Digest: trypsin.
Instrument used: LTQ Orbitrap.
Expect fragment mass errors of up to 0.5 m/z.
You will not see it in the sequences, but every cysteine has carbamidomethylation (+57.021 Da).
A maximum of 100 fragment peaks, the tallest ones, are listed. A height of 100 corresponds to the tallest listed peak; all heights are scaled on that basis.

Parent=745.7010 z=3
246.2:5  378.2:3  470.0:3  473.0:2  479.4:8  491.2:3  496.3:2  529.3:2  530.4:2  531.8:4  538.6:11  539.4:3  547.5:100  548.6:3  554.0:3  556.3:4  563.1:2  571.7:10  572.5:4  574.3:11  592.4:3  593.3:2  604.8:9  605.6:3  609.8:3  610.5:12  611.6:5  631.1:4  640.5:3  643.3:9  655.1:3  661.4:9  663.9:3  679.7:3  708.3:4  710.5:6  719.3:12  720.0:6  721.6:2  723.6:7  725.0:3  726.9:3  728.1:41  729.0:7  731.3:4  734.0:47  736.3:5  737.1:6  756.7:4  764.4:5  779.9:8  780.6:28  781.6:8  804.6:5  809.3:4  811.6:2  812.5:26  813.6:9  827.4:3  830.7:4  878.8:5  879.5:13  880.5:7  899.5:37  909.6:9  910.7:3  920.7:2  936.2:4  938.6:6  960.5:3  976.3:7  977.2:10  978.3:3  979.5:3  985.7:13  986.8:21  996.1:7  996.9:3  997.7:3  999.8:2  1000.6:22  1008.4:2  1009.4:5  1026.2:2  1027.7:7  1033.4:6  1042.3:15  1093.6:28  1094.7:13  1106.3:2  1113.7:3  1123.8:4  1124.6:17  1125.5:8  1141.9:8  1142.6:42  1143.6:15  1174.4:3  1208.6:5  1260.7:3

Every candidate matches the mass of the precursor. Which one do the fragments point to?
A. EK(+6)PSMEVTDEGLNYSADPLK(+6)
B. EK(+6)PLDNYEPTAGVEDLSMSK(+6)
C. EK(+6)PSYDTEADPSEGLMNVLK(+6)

(C)

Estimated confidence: very strong, 99%
Marked peaks:
547.5: y10^2
1142.6: b10
728.1: b13^2
780.6: y7
1093.6: y10
986.8: y18^2
1124.6: b10-18
1143.6: b10 M+1
1042.3: b19^2
985.7: b18^2
1094.7: y10 M+1
719.3: b13-18^2
610.5: y5
538.6: y10-18^2
571.7: b10^2
909.6: y8
604.8: y11^2
1125.5: b10-18 M+1
781.6: y7 M+1
479.4: y4
723.6: y6
1208.6: y11
611.6: y5 M+1
246.2: b2-18
910.7: y8 M+1
640.5: y12^2
827.4: b7